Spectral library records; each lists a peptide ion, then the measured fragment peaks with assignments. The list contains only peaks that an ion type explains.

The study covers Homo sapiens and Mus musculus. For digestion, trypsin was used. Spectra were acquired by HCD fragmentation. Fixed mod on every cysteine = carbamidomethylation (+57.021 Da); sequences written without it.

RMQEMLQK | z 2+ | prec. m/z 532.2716
[129.102, 507] = y1-H2O+;
[130.086, 317] = y1-NH3+;
[147.113, 451] = y1+;
[242.148, 60] = LQ internal;
[257.160, 201] = y2-H2O+;
[258.144, 338] = y2-NH3+;
[273.129, 42] = b4++;
[275.171, 121] = y2+;
[338.651, 35] = b5++;
[388.255, 46] = y3+;
[416.210, 51] = b3+;
[517.258, 25] = a4+;
[519.294, 38] = y4+;
[523.759, 361] = prec-NH3++;
[528.224, 44] = b4-NH3+;
[545.249, 480] = b4+;
[648.293, 96] = a5+;
[659.266, 46] = b5-NH3+;
[676.289, 806] = b5+;
[761.379, 559] = a6+;
[772.347, 53] = b6-NH3+;
[789.374, 1000] = b6+;
[889.436, 226] = a7+;
[900.400, 48] = b7-NH3+;
[907.438, 19] = y7+;
[917.432, 523] = b7+
How sure: confident, 99%